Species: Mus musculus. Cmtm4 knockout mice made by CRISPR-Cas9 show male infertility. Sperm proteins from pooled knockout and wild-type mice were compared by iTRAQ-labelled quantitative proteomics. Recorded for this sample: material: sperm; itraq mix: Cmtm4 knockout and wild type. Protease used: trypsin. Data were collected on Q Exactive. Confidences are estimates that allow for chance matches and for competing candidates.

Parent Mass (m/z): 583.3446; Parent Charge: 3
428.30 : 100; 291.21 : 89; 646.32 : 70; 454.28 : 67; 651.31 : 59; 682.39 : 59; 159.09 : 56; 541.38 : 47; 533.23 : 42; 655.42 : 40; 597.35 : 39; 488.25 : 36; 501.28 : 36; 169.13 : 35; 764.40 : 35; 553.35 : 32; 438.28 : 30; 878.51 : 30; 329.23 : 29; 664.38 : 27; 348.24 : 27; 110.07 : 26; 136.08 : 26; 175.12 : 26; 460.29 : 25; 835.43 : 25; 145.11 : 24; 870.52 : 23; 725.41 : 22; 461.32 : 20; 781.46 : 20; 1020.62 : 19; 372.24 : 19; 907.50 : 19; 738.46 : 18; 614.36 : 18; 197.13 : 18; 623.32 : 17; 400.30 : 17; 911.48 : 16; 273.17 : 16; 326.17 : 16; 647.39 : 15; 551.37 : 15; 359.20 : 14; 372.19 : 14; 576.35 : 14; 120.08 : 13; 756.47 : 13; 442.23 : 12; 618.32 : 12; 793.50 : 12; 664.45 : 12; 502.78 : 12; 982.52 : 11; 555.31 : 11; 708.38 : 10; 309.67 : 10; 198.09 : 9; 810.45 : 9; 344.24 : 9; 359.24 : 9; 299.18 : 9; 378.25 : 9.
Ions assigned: [(291.21, "y1"), (454.28, "y2"), (553.35, "y3"), (682.39, "y4"), (781.46, "y5"), (878.51, "y6"), (329.23, "b2"), (428.30, "b3"), (541.38, "b4"), (655.42, "b5"), (756.47, "b6"), (870.52, "b7"), (664.38, "y4-H2O"), (738.46, "b6-H2O"), (400.30, "a3"), (326.17, "PVE internal"), (136.08, "imm. Y"), (145.11, "tag ion")]
Top hit: (itraq4)-ALVINTNPVEVYK(itraq4)
Probability: 0.99
Also possible: nothing close
Mods: an iTRAQ 4-plex tag on the N-terminus and an iTRAQ 4-plex tag on K13
Elemental formula: C75[13C]6H134N18[15N]2O22
Calculated mass: 1747.0124 Da
Bonds covered: 11 of 12
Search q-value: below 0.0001
From protein: Ras GTPase-activating-like protein IQGAP2 (Iqgap2, Q3UQ44)
Organism: Mus musculus
Residues whose order the peaks leave open: A1-L2